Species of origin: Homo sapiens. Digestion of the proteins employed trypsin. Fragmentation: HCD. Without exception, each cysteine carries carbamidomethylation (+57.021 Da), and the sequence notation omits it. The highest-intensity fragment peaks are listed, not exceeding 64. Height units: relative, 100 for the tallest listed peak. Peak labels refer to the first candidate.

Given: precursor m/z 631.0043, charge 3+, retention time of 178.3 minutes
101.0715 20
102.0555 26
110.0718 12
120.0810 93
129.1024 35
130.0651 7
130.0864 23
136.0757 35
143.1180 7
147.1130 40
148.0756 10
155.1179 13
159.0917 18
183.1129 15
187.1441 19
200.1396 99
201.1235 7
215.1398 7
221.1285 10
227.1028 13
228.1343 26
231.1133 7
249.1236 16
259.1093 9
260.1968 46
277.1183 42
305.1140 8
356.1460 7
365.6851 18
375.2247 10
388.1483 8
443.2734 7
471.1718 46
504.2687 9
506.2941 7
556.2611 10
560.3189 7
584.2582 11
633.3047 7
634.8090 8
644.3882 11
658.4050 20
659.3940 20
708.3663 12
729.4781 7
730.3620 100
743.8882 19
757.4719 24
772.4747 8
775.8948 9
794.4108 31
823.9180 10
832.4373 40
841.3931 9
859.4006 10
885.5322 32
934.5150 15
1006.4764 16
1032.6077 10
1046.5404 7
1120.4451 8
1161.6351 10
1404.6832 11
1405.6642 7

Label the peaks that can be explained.
147.1130 y1, 260.1968 y2, 375.2247 y3, 504.2687 y4, 633.3047 y5, 730.3620 y6, 365.6851 y6++, 859.4006 y7, 1006.4764 y8, 775.8948 y12++, 832.4373 y13++, 228.1343 b2, 644.3882 b5, 757.4719 b6, 885.5322 b7, 443.2734 b7++, 1032.6077 b8, 1161.6351 b9, 129.1024 y1-H2O, 130.0864 y1-NH3, 841.3931 y7-H2O, 823.9180 y13-NH3++, 200.1396 a2, 729.4781 a6, 227.1028 internal EP, 249.1236 internal FE-CO, 259.1093 internal FE-H2O, 277.1183 internal FE, 356.1460 internal EPE, 471.1718 internal PEED, 584.2582 internal PEEDI, 101.0715 imm. Q, 102.0555 imm. E, 120.0810 imm. F

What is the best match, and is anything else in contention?
NILRFIQFEPEEDIK - 0.99

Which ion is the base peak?
The ion y6 gives the peak at m/z 730.3620; it corresponds to the last 6 residues (PEEDIK), charge 1+.